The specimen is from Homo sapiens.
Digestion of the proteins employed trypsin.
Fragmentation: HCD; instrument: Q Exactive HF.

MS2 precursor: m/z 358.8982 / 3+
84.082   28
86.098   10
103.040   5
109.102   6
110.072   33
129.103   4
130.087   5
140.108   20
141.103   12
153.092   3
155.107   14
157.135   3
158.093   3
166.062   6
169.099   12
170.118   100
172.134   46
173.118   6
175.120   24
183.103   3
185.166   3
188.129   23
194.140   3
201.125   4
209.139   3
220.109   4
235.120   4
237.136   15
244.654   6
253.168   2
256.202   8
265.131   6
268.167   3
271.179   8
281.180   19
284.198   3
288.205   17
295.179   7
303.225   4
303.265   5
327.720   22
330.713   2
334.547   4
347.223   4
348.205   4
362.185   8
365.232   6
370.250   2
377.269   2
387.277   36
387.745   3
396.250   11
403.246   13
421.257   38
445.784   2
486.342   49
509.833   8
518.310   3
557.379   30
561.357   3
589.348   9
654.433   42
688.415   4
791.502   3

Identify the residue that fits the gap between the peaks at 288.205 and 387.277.
The observed gap, 99.072, agrees with the residue mass of valine (V), 99.068.

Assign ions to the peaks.
mz,ion
175.120,y1 +R
288.205,y2 +I
387.277,y3 +V
194.140,y3^2+
271.179,y5^2+ +GP
654.433,y6 +L
327.720,y6^2+
421.257,b4
688.415,b7 +LGP
158.093,y1-17
370.250,y3-17
403.246,b4-18
268.167,int(LGP)
284.198,int(LGI)
86.098,Imm-L/I
110.072,Imm-H

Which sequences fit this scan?
HLGILGPVIR (prob. 90%)

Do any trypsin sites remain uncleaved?
No.

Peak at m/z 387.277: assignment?
The signal at m/z 387.277 corresponds to y3, namely the last 3 residues (VIR), charge 1+.

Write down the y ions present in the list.
y1, y2, y3, y5 and y6.

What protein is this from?
Hephaestin (HEPH, Q9BQS7), residues 452 to 461.